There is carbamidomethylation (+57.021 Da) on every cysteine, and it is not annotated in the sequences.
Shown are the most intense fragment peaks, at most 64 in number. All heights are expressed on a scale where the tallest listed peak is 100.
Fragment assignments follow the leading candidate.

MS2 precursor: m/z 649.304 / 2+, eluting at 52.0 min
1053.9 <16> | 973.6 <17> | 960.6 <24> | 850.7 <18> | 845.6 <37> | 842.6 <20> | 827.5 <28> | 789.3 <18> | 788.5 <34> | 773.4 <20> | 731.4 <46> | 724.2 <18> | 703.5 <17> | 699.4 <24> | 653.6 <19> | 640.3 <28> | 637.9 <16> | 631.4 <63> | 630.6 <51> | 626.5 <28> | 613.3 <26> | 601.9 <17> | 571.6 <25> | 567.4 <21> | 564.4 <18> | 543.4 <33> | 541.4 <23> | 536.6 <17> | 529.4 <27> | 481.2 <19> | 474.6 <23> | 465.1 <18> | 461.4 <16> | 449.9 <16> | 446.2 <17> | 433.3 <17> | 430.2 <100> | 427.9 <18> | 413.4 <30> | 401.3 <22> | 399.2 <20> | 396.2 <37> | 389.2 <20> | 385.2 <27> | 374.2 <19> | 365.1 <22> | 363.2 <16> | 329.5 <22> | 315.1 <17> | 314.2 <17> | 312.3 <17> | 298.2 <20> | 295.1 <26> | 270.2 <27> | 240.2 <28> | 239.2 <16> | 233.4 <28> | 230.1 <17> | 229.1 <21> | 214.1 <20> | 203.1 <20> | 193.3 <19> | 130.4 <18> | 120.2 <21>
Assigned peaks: y4 (430.2), y5 +L (543.4), y6 +S (630.6), y7 +T (731.4), y8 +G (788.5), y9 +G (845.6), y10 +D (960.6), y11 2+ +P (529.4), b6 (567.4), y4-NH3 (413.4), y9-H2O (827.5)
Call: (pyro)-QEPDGGTSLPTGR
Certainty: 0.99
Backbone bonds with an ion: 8 of 12; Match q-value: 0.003; Protein: PASTA domain-containing protein (DR_0350, Q9RXG3); Order taken from the database: Q1-E2, P10-R13

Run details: Species sampled: Deinococcus radiodurans R1 = ATCC 13939 = DSM 20539. Conditions of this sample: strain: R1 (ATCC 13939); material: whole-cell lysate; genotype: wild type; treatment: 8-oxoG-modified RNA bait; medium: TGY; time: harvested at OD600 0.8; extract: RNA affinity pull-down eluate. Peptides were generated by digestion with trypsin. Fragmentation type: HCD. Fragment m/z values are accurate only to about 0.5.